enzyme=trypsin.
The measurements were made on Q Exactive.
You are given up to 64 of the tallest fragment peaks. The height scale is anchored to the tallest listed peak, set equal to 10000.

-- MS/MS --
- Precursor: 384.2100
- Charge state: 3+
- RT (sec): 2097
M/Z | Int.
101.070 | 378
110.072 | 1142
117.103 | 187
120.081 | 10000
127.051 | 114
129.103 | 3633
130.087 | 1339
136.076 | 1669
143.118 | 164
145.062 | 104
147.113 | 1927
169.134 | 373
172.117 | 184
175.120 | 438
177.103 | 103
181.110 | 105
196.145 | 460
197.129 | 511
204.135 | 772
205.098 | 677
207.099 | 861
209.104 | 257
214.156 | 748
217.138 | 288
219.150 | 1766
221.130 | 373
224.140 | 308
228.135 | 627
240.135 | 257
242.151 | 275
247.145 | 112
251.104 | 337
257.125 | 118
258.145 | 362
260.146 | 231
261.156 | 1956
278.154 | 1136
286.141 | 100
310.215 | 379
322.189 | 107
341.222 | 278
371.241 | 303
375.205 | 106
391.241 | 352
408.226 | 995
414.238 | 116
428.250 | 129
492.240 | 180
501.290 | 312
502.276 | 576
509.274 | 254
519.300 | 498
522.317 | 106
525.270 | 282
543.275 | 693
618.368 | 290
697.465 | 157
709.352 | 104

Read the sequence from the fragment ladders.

The precursor, m/z 384.2100 with charge state 3+, has neutral mass 1149.608 Da.

Series: y; read from: C-terminus; start: water plus a proton (19.018):
y1 147.113: +128.095 = K
y2 204.135: +57.022 = G
y3 261.156: +57.021 = G
y4 408.226: +147.070 = F
y5 509.274: +101.048 = T
Gap from the last y ion to MH+: 641.34 = residues left unassigned

b ladder as read from the N-terminus, with a proton (1.007) as the base:
b(n) 286.141: +285.134 = a gap (could be E + R, or V + W, in either order)
b(n) 414.238: +128.097 = K
b(n) 543.275: +129.037 = E

Across the two ladders, b 543.275 to the complement of y 509.274: 99.07 = V

That gives [gap 285.134]KEVTFGGK; these steps do not settle the rest.

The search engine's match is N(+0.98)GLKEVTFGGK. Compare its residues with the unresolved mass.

285.134 Da is N(+0.98)GL, whose residues add up to 285.132.
The whole peptide comes to 1149.603 Da, against 1149.608 measured.

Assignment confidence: 0.98
Fragment assignments: y1+ at 147.113, y2+ at 204.135, y3+ at 261.156, y4+ at 408.226, y5+ at 509.274, b3+ at 286.141, b4+ at 414.238, b5+ at 543.275, y1-H2O+ at 129.103, y1-NH3+ at 130.087, b5-H2O+ at 525.270, a2+ at 145.062, a3+ at 258.145, internal-FG-CO at 177.103, internal-FG at 205.098, internal-GLKE at 428.250, immonium F at 120.081